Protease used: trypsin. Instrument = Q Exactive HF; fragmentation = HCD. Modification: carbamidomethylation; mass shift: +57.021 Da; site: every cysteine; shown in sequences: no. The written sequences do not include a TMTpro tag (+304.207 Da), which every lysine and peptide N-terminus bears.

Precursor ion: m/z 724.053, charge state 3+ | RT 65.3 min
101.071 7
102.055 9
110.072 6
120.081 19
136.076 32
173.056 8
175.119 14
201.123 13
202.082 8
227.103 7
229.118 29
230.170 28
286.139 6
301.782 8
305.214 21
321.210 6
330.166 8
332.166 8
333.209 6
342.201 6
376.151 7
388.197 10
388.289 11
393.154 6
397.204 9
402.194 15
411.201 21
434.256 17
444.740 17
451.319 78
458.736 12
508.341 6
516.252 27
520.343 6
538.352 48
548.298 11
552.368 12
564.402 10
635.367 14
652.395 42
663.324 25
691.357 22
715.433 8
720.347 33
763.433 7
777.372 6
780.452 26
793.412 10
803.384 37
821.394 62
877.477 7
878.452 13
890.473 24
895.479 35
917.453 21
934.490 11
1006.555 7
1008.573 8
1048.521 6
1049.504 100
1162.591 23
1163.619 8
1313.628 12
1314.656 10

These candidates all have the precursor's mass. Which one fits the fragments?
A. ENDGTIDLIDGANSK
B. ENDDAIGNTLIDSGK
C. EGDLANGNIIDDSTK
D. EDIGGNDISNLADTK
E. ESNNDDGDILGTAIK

Answer: A

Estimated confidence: firm
Peaks accounted for: 451.319: y1; 538.352: y2; 652.395: y3; 780.452: y5; 895.479: y6; 434.256: b1; 548.298: b2; 663.324: b3; 720.347: b4; 821.394: b5; 1049.504: b7; 1162.591: b8; 520.343: y2-18; 635.367: y3-17; 763.433: y5-17; 877.477: y6-18; 878.452: y6-17; 803.384: b5-18; 917.453: b6-17; 173.056: int. DG; 201.123: int. ID-28; 202.082: int. NS; 229.118: int. ID; 286.139: int. IDG; 330.166: int. TID; 342.201: int. IDL; 102.055: imm(E); 305.214: cleaved tag